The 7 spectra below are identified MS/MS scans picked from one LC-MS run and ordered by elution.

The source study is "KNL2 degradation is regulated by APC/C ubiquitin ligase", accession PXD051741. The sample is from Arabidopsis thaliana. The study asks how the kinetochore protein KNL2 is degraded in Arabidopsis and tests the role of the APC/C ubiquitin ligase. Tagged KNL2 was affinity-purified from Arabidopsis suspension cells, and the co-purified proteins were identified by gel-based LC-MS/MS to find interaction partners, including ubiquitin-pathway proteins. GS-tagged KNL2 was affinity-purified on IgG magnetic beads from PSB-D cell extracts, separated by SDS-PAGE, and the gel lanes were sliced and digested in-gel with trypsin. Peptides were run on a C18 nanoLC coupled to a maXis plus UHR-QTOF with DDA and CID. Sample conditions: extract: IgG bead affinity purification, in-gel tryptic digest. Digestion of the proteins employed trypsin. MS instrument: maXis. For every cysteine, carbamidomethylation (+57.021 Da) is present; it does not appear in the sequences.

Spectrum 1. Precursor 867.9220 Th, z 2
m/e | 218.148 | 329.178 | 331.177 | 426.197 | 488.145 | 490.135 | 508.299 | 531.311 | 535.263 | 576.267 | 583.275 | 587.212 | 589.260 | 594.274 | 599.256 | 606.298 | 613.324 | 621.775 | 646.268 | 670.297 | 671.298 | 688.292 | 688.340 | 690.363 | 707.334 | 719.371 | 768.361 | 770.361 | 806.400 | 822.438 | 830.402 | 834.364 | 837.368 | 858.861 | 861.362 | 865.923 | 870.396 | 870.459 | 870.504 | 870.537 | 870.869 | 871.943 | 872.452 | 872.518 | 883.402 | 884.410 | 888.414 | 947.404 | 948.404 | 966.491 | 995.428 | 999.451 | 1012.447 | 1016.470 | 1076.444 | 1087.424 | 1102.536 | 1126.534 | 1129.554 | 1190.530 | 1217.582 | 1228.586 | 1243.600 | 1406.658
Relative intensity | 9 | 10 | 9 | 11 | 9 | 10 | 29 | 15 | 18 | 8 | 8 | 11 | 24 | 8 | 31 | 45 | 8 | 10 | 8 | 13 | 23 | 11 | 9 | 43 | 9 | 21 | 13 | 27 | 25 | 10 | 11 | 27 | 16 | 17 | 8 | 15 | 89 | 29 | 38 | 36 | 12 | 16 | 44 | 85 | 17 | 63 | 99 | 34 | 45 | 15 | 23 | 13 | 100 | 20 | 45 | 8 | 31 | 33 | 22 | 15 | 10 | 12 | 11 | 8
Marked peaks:
329.18 b3+
576.27 y5+
589.26 b5-NH3+
719.37 b6+
830.40 b7-NH3+
870.40 y8-H2O+
888.41 y8+
999.45 y9-NH3+
1016.47 y9+
1129.55 y10+
1243.60 y11+
1406.66 y12+
Possible sequences:
#1 SQIYNLQPSQQDASR [high, 90%]
PTMs: none
Source protein: RNA-binding KH domain-containing protein (At2g22600, F4IJK5)
Observed mass: 1733.829 Da

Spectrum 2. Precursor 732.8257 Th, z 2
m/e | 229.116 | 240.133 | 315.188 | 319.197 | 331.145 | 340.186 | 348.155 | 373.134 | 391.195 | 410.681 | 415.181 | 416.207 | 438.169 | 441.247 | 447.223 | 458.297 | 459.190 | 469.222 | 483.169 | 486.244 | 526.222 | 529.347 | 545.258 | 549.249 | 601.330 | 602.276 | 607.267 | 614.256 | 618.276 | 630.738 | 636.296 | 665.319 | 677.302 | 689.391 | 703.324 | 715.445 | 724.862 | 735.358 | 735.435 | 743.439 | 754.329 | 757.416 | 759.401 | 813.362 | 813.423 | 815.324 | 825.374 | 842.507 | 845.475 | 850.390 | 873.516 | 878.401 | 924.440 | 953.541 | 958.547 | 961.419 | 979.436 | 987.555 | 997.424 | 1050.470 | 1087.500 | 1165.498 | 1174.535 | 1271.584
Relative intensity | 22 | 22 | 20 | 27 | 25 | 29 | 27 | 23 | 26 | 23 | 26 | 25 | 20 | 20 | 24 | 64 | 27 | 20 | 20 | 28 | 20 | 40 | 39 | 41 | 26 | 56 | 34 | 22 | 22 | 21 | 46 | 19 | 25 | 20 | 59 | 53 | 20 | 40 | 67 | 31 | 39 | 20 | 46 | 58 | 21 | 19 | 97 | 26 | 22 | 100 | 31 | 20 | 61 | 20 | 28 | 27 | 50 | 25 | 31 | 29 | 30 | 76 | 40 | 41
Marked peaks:
348.16 AEF internal
415.18 b4+
545.26 y5+
602.28 y6+
703.32 y7+
850.39 y8+
961.42 y9-H2O+
979.44 y9+
1050.47 y10+
1165.50 y11+
Possible sequences:
#1 DAIDAEFTGPDGEK [very high, 99%]
PTMs: none
Observed mass: 1463.637 Da

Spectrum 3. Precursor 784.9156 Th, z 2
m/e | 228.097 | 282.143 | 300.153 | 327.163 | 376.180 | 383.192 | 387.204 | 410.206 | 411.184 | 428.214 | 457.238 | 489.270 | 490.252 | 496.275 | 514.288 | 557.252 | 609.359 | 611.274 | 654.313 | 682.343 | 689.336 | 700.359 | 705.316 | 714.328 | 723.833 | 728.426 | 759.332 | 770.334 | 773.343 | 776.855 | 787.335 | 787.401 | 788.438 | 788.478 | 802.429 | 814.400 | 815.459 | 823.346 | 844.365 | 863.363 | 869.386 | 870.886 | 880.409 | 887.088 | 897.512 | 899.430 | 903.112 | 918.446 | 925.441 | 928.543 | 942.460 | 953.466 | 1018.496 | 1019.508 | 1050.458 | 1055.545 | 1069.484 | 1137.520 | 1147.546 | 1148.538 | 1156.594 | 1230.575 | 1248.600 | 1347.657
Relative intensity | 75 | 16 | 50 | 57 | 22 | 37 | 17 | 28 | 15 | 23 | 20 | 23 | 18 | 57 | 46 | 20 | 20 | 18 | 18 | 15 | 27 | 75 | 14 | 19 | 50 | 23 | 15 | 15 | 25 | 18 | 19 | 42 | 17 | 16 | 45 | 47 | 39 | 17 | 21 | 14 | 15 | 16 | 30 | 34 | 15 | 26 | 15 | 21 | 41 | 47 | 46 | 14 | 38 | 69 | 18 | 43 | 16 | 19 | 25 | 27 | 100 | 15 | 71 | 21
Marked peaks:
282.14 b3-H2O+
300.15 b3+
457.24 TIQN internal
489.27 y5+
496.28 b5-H2O+
514.29 b5+
609.36 b6-H2O+
682.34 y7-H2O+
700.36 y7+
814.40 y8+
925.44 y9-NH3+
942.46 y9+
1055.55 y10+
1156.59 y11+
Possible sequences:
#1 ADLITIQNPNAVDGK [very high, 99%]
PTMs: none
Observed mass: 1567.817 Da

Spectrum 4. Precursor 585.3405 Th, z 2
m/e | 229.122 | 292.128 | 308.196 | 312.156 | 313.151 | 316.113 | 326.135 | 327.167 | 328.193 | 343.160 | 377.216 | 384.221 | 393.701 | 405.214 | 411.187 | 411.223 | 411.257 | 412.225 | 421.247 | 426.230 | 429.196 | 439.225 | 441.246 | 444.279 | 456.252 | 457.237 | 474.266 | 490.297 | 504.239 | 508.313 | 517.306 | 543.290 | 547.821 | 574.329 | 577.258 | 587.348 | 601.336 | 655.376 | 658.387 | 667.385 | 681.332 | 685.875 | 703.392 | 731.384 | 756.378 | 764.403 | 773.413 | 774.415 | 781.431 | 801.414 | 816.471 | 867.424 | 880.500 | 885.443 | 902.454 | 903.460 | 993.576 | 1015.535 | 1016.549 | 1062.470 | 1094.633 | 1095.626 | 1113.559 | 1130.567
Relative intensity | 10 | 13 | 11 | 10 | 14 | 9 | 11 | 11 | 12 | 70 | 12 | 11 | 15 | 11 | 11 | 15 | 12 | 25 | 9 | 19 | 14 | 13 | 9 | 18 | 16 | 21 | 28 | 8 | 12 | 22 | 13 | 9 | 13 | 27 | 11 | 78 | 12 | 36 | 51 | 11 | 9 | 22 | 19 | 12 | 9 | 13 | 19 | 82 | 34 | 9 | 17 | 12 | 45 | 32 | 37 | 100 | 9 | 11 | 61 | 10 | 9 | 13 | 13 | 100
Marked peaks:
229.12 b2+
411.19 b4-H2O+
429.20 b4+
444.28 y4+
655.38 b6+
Possible sequences:
#1 IDEALLAPVTK [high, 90%]
PTMs: none
Observed mass: 1168.666 Da

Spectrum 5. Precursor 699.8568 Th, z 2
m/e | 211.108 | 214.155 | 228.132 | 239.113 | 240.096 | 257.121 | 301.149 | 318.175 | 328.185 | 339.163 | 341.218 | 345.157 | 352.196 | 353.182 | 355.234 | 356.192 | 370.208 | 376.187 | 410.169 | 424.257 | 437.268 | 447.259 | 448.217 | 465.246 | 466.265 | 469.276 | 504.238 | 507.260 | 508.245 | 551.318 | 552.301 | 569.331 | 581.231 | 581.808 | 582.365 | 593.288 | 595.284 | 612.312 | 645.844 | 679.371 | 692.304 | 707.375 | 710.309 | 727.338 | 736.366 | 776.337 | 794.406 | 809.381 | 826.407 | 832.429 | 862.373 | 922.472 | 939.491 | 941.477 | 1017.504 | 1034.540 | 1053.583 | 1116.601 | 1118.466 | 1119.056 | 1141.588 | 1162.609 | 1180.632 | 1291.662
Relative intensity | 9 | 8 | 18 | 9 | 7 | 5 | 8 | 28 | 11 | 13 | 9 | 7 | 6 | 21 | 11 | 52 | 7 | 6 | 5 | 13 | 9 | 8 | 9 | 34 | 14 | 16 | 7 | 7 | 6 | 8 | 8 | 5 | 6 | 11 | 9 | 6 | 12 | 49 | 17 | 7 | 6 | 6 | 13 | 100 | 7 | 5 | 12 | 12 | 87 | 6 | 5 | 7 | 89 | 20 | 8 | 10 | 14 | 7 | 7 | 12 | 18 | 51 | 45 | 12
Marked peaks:
345.16 b3+
507.26 y4+
707.38 y6+
794.41 y7+
941.48 y8+
1141.59 y10+
Possible sequences:
#1 WASLFSSLCSIK [high, 90%]
PTMs: only the fixed ones
Observed mass: 1397.699 Da

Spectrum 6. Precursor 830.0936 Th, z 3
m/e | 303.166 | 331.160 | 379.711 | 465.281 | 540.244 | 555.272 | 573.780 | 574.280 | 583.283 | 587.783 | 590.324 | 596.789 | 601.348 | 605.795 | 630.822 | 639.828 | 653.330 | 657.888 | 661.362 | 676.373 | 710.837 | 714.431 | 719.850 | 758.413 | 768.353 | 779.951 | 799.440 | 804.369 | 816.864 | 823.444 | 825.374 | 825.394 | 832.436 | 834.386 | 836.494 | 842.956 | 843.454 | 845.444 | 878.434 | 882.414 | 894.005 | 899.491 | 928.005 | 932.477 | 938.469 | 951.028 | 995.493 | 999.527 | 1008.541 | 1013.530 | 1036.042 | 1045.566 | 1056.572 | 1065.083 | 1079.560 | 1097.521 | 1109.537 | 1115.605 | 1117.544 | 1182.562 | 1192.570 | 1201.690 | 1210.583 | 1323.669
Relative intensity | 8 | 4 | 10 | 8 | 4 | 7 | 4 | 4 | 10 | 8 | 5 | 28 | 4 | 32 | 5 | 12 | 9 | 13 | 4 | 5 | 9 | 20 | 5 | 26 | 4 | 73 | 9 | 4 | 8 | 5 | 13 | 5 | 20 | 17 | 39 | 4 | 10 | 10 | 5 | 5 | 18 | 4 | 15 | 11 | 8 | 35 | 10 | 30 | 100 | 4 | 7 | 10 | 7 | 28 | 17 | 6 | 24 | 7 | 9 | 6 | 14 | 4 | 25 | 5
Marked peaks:
303.17 a4+
331.16 b4+
799.44 y14++
804.37 b9+
842.96 y15++
899.49 y16++
928.01 y17++
999.53 y9+
1036.04 y19++
1079.56 y20++
Possible sequences:
#1 SSGVSSEGISPFLQLPHFSDAVVK [high, 90%]
PTMs: none
Observed mass: 2487.259 Da

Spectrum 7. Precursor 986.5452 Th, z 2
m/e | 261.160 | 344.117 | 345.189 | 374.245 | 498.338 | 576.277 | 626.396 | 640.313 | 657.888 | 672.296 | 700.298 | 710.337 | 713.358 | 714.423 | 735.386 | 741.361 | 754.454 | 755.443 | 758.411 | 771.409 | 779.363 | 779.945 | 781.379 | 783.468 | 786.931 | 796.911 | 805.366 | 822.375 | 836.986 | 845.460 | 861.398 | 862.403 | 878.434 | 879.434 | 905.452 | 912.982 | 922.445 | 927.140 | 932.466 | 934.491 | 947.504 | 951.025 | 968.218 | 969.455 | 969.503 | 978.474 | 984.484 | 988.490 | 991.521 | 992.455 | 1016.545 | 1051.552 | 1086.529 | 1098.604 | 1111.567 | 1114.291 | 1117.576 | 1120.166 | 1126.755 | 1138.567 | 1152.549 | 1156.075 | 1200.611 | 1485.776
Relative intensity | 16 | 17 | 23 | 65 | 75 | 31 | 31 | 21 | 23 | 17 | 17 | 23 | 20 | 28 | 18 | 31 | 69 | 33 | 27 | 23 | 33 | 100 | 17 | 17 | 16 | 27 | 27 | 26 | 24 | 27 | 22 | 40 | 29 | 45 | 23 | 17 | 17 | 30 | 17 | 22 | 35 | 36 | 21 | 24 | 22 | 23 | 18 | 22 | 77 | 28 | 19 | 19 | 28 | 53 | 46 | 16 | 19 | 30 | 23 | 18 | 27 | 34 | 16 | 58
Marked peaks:
261.16 b2+
374.25 b3+
498.34 y4+
626.40 y5+
754.45 y6+
1098.60 y9+
Possible sequences:
#1 IFLINCLCAIQQPLLR [high, 90%]
PTMs: only the fixed ones
Observed mass: 1971.076 Da